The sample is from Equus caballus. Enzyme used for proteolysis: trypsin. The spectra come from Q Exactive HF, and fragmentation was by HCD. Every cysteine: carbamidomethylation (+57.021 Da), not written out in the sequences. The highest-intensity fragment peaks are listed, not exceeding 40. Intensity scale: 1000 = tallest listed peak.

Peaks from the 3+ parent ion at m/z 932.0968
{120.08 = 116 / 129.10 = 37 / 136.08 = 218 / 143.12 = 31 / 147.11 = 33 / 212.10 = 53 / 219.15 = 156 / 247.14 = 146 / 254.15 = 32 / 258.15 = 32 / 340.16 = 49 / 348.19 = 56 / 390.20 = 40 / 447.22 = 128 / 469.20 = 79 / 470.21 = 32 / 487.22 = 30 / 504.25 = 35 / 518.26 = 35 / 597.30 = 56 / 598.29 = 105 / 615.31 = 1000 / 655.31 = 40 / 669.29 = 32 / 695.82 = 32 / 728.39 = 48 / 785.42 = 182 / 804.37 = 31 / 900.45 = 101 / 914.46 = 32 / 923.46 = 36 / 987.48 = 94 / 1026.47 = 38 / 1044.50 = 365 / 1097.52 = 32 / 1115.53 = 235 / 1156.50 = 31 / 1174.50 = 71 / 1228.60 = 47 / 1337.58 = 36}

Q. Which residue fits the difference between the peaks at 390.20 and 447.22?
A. The gap comes to 57.02. The residue that fits is glycine (G), residue mass 57.02.

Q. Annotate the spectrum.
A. 615.31: y6 | 1044.50: y11 | 1115.53: y12 | 136.08: Y immonium | 785.42: y8 | 219.15: a2 | 247.14: b2 | 447.22: y4 | 120.08: F immonium | 598.29: y6-NH3 | 900.45: y9 | 987.48: y10 | 1174.50: b13 | 597.30: y6-H2O | 348.19: b3 | 340.16: int. PAGN | 728.39: y7 | 390.20: y3 | 129.10: y1-H2O | 504.25: b5-H2O | 518.26: y5 | 147.11: y1 | 1097.52: y12-H2O | 258.15: y2-H2O | 1156.50: b13-H2O

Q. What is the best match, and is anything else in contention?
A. FVTSSSSGSYGGGYAGTLAGSDGLPAGNEK (prob. 99%)

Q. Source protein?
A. Keratin, type I cytoskeletal 19 (A0A3Q2L5E0), residues 52 to 81.